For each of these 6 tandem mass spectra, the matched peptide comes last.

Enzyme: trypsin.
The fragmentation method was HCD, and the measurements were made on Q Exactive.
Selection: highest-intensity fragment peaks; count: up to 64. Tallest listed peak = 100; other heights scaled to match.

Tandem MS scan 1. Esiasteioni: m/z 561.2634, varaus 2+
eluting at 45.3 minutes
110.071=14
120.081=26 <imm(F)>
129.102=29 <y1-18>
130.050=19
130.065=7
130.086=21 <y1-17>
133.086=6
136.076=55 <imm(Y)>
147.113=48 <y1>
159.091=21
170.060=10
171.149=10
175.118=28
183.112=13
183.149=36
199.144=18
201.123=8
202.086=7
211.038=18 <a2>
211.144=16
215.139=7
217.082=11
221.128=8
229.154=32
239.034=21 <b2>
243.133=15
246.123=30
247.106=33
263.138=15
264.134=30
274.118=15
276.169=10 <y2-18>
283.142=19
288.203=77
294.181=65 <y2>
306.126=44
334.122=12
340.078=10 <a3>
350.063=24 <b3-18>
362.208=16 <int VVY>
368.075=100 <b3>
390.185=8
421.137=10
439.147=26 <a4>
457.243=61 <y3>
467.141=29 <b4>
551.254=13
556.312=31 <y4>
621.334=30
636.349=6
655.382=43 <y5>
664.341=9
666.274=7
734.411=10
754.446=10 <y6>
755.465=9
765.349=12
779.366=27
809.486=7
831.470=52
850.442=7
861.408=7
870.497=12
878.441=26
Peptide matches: {"C[Trioxidation]SEVVVYFK": "probable"}
Formula: C50H76N10O17S
Matched intensity: 44%
Residues whose order the peaks leave open: C1-S2

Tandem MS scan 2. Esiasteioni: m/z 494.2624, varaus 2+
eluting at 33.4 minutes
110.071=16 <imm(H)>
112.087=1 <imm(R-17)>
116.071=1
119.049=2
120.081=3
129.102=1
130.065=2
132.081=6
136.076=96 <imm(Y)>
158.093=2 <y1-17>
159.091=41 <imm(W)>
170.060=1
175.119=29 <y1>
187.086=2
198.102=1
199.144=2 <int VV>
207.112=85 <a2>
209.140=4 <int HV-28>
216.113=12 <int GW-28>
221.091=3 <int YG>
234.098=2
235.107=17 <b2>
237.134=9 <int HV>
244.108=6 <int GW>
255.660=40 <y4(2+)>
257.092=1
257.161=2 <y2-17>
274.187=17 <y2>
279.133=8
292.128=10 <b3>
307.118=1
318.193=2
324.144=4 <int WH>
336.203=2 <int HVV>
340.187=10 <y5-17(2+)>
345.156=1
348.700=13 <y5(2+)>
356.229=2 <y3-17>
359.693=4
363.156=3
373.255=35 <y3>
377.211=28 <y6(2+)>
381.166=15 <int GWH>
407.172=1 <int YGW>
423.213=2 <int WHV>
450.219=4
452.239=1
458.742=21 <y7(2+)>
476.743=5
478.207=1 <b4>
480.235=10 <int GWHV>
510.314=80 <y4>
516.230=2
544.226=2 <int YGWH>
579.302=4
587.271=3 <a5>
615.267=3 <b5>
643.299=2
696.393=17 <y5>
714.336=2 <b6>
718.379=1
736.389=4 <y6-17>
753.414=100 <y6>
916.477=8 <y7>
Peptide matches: {"AYGWHVVR": "secure"}
Formula: C47H66N14O10
Matched intensity: 92%
Residues whose order the peaks leave open: none

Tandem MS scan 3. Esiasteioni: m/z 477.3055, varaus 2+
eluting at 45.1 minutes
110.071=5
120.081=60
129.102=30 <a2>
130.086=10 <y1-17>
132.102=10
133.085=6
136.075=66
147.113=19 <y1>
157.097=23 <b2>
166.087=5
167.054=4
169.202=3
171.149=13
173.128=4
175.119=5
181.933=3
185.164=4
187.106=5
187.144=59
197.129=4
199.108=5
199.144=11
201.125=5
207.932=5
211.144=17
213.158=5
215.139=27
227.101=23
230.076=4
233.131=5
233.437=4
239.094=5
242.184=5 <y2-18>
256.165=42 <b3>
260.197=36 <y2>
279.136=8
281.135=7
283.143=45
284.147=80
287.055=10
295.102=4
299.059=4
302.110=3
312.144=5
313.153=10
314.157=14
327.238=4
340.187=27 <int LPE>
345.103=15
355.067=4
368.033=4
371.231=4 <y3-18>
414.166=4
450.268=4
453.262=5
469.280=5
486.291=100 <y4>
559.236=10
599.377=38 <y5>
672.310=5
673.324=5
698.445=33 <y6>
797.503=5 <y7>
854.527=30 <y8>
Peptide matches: {"VGVVLPELK": "secure"}
Formula: C45H80N10O12
Matched intensity: 39%
Residues whose order the peaks leave open: P6-E7

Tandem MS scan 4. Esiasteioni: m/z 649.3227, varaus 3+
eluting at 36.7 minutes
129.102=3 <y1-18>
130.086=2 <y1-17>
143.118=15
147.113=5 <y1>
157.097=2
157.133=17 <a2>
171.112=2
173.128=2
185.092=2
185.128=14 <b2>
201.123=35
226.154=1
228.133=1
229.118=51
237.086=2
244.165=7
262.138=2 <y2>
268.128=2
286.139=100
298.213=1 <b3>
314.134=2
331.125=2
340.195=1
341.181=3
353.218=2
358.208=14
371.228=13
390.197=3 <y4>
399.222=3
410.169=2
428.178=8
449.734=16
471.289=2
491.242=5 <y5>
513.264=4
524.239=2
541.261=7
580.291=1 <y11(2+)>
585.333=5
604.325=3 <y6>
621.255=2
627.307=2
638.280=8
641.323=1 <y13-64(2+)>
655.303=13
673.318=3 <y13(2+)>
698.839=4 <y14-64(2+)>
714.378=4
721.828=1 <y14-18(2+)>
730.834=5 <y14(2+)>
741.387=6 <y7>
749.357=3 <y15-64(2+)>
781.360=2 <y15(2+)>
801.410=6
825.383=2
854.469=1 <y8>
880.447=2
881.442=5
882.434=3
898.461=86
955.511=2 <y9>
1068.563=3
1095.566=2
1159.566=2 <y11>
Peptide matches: {"ALLSTN[Deamidated]GEGM[Oxidation]TIHLTGADK": "probable"}
Formula: C81H136N22O31S
Matched intensity: 16%
Residues whose order the peaks leave open: A1-L2, G7-E8, G9-M10, G16-A17

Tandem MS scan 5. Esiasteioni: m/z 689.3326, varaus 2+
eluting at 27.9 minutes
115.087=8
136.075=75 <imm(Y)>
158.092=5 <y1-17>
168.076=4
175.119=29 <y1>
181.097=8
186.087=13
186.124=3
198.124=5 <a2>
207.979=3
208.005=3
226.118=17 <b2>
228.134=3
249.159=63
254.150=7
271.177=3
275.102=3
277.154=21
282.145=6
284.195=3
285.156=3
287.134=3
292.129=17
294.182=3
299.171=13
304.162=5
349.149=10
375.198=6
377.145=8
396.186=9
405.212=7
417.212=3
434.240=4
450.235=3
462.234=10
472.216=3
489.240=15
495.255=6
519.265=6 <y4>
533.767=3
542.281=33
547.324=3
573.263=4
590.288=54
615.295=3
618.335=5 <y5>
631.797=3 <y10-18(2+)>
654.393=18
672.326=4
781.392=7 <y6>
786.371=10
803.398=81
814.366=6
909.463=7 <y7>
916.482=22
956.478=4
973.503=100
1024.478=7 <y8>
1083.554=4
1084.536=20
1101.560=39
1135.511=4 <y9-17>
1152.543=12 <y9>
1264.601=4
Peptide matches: {"PQQDQYVSAWR": "probable"}
Formula: C61H88N18O19
Matched intensity: 21%
Residues whose order the peaks leave open: P1-Q2, S8-W10

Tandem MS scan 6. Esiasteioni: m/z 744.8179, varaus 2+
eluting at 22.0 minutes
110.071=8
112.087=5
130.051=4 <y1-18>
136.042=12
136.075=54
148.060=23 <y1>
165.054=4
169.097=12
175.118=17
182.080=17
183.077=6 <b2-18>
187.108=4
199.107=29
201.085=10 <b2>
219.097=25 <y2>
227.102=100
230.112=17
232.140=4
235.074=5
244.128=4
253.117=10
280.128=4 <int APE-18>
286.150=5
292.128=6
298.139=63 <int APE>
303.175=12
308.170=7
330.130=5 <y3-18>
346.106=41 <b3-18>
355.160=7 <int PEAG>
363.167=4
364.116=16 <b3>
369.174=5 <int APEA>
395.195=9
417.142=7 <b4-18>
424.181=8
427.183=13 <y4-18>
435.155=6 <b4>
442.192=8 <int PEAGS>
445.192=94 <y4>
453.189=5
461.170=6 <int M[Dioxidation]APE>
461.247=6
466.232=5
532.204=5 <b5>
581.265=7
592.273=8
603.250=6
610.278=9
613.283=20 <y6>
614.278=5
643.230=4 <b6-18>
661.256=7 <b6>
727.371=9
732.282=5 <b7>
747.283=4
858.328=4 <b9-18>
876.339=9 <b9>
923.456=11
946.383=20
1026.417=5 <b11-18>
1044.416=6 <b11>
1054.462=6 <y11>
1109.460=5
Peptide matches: {"EAM[Dioxidation]APEAGSPAPEAE": "probable"}
Formula: C60H93N15O27S
Matched intensity: 48%
Residues whose order the peaks leave open: E1-A2, G8-S9, P10-A11, P12-E13